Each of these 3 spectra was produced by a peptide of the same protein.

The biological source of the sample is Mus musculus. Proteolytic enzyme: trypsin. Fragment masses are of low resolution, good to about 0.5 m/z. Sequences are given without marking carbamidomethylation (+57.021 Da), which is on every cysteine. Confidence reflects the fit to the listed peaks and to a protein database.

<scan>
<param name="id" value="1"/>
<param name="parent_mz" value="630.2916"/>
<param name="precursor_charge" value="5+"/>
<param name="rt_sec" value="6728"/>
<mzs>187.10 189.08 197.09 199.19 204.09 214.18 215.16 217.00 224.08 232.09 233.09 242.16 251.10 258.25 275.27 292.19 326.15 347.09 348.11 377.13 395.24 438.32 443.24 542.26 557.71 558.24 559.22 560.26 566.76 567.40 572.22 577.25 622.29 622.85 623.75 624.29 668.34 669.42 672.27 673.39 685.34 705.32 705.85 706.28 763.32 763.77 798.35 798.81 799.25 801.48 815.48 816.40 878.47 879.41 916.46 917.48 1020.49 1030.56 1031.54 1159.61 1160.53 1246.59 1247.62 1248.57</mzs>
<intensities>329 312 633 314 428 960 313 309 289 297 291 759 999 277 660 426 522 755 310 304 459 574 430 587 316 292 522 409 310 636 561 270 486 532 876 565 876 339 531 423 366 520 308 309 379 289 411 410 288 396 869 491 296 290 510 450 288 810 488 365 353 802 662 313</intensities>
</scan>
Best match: QLTSFIEKGQEMCADYSENTFTEYKK
How sure: very strong
Next best: nothing close
Peaks accounted for:
275.27	y2
438.32	y3
567.40	y4
668.34	y5
815.48	y6
916.46	y7
1030.56	y8
1159.61	y9
1246.59	y10
798.35	y13 2+
878.47	y14 2+
242.16	b2
577.25	b5
258.25	y2-NH3
224.08	b2-H2O
801.48	b7-H2O
214.18	a2
669.42	y5 13C
816.40	y6 13C
1031.54	y8 13C
1247.62	y10 13C

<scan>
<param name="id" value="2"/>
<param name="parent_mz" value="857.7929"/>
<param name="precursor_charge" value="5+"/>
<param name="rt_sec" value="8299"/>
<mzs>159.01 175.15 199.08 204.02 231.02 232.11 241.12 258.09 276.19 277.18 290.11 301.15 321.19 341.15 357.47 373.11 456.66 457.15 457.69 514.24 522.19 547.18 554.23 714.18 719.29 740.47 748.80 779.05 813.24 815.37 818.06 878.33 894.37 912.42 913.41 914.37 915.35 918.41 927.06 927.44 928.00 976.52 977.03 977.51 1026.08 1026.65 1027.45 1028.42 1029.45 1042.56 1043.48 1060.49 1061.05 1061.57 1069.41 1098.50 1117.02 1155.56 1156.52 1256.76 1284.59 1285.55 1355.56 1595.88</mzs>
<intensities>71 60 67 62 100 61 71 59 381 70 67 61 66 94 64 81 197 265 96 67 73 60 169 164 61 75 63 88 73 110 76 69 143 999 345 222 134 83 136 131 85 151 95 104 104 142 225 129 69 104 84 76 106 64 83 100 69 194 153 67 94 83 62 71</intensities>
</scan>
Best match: KFSSSTFEQVNQLVKEVVSLTEECCAEGADPTCYDTR
How sure: very strong
Next best: nothing close
Peaks accounted for:
175.15	y1
554.23	y4
714.18	y5
815.37	y6
912.42	y7
456.66	y7 2+
1027.45	y8
514.24	y8 2+
1098.50	y9
1155.56	y10
1284.59	y11
1355.56	y12
1042.56	b9
1595.88	b14
927.06	b16 2+
976.52	b17 2+
1026.08	b18 2+
1069.41	b19 2+
894.37	y7-H2O
1060.49	b19-H2O 2+
276.19	y2 or b2
913.41	y7 13C
1028.42	y8 13C
1043.48	b9 13C
1156.52	y10 13C
1285.55	y11 13C

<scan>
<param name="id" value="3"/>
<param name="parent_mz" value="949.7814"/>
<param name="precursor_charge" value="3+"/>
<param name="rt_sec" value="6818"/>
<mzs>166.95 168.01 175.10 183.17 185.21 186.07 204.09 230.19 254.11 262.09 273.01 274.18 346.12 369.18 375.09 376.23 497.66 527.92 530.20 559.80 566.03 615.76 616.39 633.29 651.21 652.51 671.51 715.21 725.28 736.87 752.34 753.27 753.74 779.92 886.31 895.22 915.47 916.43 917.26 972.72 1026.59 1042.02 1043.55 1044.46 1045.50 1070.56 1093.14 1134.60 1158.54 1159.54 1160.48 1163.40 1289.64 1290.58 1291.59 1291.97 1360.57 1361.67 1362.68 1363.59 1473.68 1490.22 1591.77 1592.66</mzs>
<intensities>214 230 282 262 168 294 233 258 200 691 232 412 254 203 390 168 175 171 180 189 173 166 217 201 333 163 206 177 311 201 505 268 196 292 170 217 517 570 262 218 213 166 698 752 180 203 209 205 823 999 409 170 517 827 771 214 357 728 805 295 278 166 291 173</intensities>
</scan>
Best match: LPTGKDLCGQSTTQAMDQYTFELSR
How sure: very strong
Next best: nothing close
Peaks accounted for:
175.10	y1
262.09	y2
375.09	y3
651.21	y5
752.34	y6
915.47	y7
1043.55	y8
1158.54	y9
1289.64	y10
1360.57	y11
369.18	b4
185.21	b4 2+
725.28	b7
1070.56	b10
779.92	b15 2+
633.29	y5-H2O
671.51	b13-H2O 2+
1163.40	b21-H2O 2+
183.17	a2
753.27	y6 13C

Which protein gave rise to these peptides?
Vitamin D-binding protein (Gc, P21614).

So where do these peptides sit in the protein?
KFSSSTFEQVNQLVKEVVSLTEECCAEGADPTCYDTR (51-87), LPTGKDLCGQSTTQAMDQYTFELSR (328-352), QLTSFIEKGQEMCADYSENTFTEYKK (395-420).

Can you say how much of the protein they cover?
The peptides include 88 of the 476 residues of the protein (18%).